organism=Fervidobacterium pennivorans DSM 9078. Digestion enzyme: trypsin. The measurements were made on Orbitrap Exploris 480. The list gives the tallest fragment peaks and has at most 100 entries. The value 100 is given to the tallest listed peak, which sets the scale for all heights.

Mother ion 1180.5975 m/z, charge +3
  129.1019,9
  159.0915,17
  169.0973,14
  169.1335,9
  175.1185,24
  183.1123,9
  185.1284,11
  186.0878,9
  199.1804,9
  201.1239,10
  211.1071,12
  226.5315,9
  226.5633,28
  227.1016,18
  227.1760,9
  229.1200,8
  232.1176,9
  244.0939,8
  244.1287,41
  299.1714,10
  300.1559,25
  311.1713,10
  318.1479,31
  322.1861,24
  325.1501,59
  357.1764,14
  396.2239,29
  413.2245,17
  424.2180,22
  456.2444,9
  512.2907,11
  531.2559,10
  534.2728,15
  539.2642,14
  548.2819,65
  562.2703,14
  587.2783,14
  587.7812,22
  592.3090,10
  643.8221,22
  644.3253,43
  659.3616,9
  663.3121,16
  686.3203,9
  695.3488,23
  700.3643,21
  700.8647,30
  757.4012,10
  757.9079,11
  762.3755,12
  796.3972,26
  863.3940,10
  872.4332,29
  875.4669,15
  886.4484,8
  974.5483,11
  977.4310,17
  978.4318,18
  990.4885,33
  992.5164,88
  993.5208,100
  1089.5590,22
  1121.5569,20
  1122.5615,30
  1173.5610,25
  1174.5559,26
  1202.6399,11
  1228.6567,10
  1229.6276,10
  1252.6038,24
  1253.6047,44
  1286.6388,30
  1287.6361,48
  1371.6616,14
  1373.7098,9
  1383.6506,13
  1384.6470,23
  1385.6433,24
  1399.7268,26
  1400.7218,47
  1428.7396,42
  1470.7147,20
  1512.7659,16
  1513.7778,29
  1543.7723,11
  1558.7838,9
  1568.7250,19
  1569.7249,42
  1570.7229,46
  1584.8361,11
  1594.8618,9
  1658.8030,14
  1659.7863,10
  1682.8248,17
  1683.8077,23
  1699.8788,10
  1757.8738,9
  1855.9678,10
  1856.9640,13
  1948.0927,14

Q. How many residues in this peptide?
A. Length: 31 residues.

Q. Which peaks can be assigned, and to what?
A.
m/z 175.1185: y1
m/z 534.2728: y4
m/z 663.3121: y5
m/z 762.3755: y6
m/z 875.4669: y7
m/z 990.4885: y8
m/z 1089.5590: y9
m/z 1202.6399: y10
m/z 1428.7396: y12
m/z 1543.7723: y13
m/z 1658.8030: y14
m/z 1757.8738: y15
m/z 1229.6276: y21^2
m/z 1558.7838: y27^2
m/z 211.1071: b2
m/z 325.1501: b3
m/z 424.2180: b4
m/z 592.3090: b6
m/z 1400.7218: y24-NH3^2
m/z 183.1123: a2
m/z 396.2239: a4

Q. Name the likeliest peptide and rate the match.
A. (-17.03)-QVNVPAMIVFINKVDMVDDPELVDLVEMEVR
Est. probability: 99%

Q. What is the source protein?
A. Elongation factor Tu (tuf, H9UD99), residues 125 to 155.

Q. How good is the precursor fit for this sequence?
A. The calculated value is m/z 1180.5993, and the resulting error is -1.5 ppm.

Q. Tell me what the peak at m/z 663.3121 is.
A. m/z 663.3121 corresponds to y5, i.e. the last 5 residues (EMEVR), charge 1+.

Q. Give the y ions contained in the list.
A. y1, y4, y5, y6, y7, y8, y9, y10, y12, y13, y14, y15, y21 and y27.